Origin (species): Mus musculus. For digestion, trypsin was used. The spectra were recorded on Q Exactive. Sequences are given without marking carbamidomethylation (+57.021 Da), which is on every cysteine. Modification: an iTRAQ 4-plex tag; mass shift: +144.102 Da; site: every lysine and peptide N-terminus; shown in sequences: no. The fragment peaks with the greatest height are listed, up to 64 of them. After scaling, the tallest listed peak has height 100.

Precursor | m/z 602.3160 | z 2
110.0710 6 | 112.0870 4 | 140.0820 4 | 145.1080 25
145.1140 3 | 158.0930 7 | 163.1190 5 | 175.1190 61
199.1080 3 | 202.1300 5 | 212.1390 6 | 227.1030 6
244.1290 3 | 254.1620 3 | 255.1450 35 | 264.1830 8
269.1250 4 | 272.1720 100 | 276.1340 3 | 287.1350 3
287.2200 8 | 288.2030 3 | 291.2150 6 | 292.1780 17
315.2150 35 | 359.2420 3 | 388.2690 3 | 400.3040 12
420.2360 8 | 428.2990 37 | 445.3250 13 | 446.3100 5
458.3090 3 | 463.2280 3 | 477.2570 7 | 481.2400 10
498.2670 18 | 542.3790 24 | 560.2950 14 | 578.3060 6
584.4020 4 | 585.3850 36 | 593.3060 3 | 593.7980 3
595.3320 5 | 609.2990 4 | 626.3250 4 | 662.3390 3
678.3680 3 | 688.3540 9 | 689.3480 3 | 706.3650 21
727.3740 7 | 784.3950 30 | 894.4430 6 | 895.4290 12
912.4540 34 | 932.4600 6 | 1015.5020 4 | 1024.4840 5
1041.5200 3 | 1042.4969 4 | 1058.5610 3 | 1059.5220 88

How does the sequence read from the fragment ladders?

The neutral mass calculated from the precursor m/z 602.3160 and charge 2+ is 1202.617 Da.

y ions read from the C-terminal end; the starting point is water plus a proton (19.018):
y1 175.1190: +156.1012 = R
y2 272.1720: +97.0530 = P
y4 498.2670: +226.0950 = a gap (could be E + P, in either order)
y5 626.3250: +128.0580 = Q
y6 727.3740: +101.0490 = T
y7 784.3950: +57.0210 = G
y8 912.4540: +128.0590 = Q
Subtract the last y ion from the whole peptide (MH+): 291.17 = F with the terminal +144.10

b ladder, starting at 1.007 for a proton, read from the N-terminus:
b1 292.1780: +291.1707 = F with the terminal +144.10
b2 420.2360: +128.0580 = Q
b3 477.2570: +57.0210 = G
b4 578.3060: +101.0490 = T
b5 706.3650: +128.0590 = Q
b7 932.4600: +226.0950 = a gap (could be E + P, in either order)
From the last b ion up to MH+ less water: 253.15 = a gap (could be P + R, in either order)

Putting the steps together: FQGTQ[226.0950]PR. This is not a full sequence.

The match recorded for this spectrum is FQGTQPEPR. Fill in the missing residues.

226.0950: PE, 226.095 by calculation
Calculated mass 1202.617 Da; observed 1202.617 Da.

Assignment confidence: high, 99%
Peak assignments: {"112.0870": "immonium R-NH3", "145.1080": "cleaved tag", "158.0930": "y(1)-NH3+", "175.1190": "y(1)+", "199.1080": "int. PE-CO", "227.1030": "int. PE", "254.1620": "y(2)-H2O+", "255.1450": "y(2)-NH3+", "264.1830": "a(1)+", "269.1250": "int. QGT-H2O", "272.1720": "y(2)+", "287.1350": "int. QGT", "292.1780": "b(1)+", "420.2360": "b(2)+", "477.2570": "b(3)+", "481.2400": "y(4)-NH3+", "498.2670": "y(4)+", "560.2950": "b(4)-H2O+", "578.3060": "b(4)+", "593.3060": "prec-H2O++", "593.7980": "prec-NH3++", "609.2990": "y(5)-NH3+", "626.3250": "y(5)+", "678.3680": "a(5)+", "688.3540": "b(5)-H2O+", "706.3650": "b(5)+", "727.3740": "y(6)+", "784.3950": "y(7)+", "894.4430": "y(8)-H2O+", "895.4290": "y(8)-NH3+", "912.4540": "y(8)+", "932.4600": "b(7)+"}